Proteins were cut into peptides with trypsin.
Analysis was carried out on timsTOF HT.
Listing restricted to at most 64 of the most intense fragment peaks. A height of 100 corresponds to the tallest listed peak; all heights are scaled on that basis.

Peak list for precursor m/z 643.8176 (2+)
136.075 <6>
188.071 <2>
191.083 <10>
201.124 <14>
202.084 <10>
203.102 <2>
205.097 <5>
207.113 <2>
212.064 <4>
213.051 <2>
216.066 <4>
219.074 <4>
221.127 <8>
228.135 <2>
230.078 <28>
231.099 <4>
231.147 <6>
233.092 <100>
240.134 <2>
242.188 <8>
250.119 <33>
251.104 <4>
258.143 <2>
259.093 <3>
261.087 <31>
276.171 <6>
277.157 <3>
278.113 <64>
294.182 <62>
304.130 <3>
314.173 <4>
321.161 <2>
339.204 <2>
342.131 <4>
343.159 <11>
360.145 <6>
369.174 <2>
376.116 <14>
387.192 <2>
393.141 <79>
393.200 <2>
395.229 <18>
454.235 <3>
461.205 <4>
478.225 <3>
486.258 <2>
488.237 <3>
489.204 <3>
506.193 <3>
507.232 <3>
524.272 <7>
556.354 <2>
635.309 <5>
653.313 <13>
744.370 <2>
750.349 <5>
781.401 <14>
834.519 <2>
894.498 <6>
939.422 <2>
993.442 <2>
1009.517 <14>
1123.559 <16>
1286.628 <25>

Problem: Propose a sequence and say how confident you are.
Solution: YNDLKEETFK, probability 99%

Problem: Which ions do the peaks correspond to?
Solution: 294.182 y2 +FK; 395.229 y3 +T; 524.272 y4 +E; 653.313 y5 +E; 781.401 y6 +K; 894.498 y7 +L; 1009.517 y8 +D; 1123.559 y9 +N; 278.113 b2 +YN; 393.141 b3 +D; 993.442 b8; 276.171 y2-H2O; 277.157 y2-NH3; 261.087 b2-NH3; 376.116 b3-NH3; 489.204 b4-NH3; 250.119 a2; 635.309 precursor-NH3^2+; 1286.628 precursor; 202.084 int ND-CO; 203.102 int ET-CO; 230.078 int ND; 231.099 int ET; 240.134 int KE-H2O; 242.188 int LK; 258.143 int KE; 259.093 int EE; 343.159 int NDL; 486.258 int DLKE; 488.237 int KEET; 136.075 immonium Y